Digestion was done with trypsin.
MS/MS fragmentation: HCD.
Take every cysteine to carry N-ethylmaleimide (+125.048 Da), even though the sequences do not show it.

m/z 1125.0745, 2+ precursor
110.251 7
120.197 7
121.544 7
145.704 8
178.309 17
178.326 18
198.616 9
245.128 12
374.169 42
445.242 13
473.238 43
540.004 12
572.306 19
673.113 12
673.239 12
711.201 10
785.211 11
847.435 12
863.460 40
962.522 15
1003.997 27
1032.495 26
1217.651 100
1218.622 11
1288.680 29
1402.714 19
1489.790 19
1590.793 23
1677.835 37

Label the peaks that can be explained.
245.128: b2, 374.169: b3, 445.242: a4, 473.238: b4, 572.306: b5, 863.460: y8, 962.522: y9, 1032.495: b10, 1217.651: y12, 1288.680: y13, 1402.714: y14, 1590.793: y16, 1677.835: y17

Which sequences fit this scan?
  PFEVVSTSNAPSAVGPYSQAIK	99%